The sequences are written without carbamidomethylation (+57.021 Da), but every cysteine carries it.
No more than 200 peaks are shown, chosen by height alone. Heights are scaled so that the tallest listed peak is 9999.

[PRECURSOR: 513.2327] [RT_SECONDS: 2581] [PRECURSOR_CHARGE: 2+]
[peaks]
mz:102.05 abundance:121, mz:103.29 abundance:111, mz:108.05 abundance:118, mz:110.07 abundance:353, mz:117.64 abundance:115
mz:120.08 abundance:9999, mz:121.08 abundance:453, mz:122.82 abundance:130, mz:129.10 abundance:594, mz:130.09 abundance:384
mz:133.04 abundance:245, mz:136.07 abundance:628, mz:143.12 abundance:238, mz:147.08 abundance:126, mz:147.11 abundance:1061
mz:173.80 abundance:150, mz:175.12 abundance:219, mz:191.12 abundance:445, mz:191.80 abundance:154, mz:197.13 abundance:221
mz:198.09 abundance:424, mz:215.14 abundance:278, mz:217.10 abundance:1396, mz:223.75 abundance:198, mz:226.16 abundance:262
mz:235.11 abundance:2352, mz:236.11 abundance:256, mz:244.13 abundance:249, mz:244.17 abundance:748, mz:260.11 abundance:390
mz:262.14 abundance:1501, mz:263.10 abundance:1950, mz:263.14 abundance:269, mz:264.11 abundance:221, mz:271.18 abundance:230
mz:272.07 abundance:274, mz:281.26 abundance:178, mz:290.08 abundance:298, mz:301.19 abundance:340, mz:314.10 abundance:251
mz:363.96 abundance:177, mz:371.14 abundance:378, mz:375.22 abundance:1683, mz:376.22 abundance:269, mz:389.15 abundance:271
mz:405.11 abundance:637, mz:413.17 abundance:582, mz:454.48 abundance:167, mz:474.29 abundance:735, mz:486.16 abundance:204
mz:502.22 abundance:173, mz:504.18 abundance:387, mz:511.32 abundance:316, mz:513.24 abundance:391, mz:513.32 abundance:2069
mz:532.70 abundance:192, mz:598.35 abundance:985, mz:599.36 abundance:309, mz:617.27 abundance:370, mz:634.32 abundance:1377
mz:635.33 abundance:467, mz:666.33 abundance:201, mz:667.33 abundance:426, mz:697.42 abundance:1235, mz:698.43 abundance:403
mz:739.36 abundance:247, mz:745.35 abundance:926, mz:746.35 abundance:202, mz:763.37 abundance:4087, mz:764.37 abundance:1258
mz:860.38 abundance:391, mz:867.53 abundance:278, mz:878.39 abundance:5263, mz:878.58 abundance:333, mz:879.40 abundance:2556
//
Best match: FDECVLDK (confidence 99%)
Modifications: only the fixed ones; Precursor error: -2.6 ppm; Intensity explained: 71%; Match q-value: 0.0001; Taxon: Homo sapiens; Neutral mass: 1024.451 Da
Peaks accounted for: 102.05 is immonium E, 120.08 is immonium F, 121.08 is immonium F isotope, 129.10 is y1-18, 130.09 is y1-17, 133.04 is immonium C(cam), 147.11 is y1, 235.11 is a2, 236.11 is a2 isotope, 244.13 is y2-18, 260.11 is internal CV, 262.14 is y2, 263.10 is b2, 264.11 is b2 isotope, 272.07 is internal EC-18, 290.08 is internal EC, 371.14 is internal ECV-18, 375.22 is y3, 376.22 is y3 isotope, 389.15 is internal ECV, 405.11 is internal DEC, 474.29 is y4, 504.18 is internal DECV, 634.32 is y5, 635.33 is y5 isotope, 745.35 is y6-18, 746.35 is y6-18 isotope, 763.37 is y6, 764.37 is y6 isotope, 860.38 is y7-18, 878.39 is y7, 879.40 is y7 isotope
Apparently also in the isolation window: GTGIVSAPVPK, 2+, precursor 513.30. Ions: 244.17 is y2, 511.32 is y5, 598.35 is y6, 697.42 is y7, 867.53 is y9

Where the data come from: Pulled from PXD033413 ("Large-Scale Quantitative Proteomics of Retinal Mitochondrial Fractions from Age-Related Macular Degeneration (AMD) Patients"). The sample was sourced from Homo sapiens. Sample conditions: material: retinal pigment epithelium, organelle-enriched fraction; clinical group: early AMD (Minnesota Grading System stage 2). Protease used: trypsin. Instrument = Orbitrap Fusion Lumos.